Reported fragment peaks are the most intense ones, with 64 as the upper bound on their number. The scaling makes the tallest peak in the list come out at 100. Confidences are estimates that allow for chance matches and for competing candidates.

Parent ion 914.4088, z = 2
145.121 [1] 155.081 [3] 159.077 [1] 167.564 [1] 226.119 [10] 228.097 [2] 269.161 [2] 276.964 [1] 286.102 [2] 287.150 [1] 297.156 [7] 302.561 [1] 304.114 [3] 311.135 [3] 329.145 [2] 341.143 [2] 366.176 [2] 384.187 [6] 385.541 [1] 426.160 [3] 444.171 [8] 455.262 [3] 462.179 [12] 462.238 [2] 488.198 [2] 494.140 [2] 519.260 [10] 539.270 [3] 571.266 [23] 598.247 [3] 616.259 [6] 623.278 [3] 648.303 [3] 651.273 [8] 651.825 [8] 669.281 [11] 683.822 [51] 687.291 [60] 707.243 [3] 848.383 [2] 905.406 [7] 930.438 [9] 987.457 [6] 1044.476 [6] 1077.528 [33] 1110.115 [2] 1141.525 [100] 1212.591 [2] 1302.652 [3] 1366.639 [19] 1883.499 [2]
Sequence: ASSTDPGAPGGPGGAEGPM(+15.99)AK
Estimated confidence: confident
Theoretical neutral mass: 1826.8105 Da | Neutral mass: 1826.803 Da | Order taken from the database: A1-S2, S3-D5, P6-G7, P12-A15, P18-K21
Explained peaks: 155.081 = internal PG, 159.077 = b2, 226.119 = internal PGA, 228.097 = b3-H2O, 286.102 = internal STD-H2O, 304.114 = internal STD, 329.145 = b4-H2O, 341.143 = internal DPGA, 366.176 = internal PGGPG, 444.171 = b5-H2O, 455.262 = y5-CH4SO, 462.179 = b5, 462.238 = y4, 519.260 = y5, 539.270 = y13-CH4SO++, 571.266 = y13++, 598.247 = b7-H2O, 616.259 = b7, 648.303 = y6, 651.825 = y16-CH4SO++, 669.281 = b8-H2O, 683.822 = y16++, 687.291 = b8, 905.406 = precursor-H2O++, 930.438 = y10, 987.457 = y11, 1044.476 = y12, 1077.528 = y13-CH4SO, 1141.525 = y13, 1366.639 = y16

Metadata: organism=Homo sapiens. Note that fragmentation was by HCD.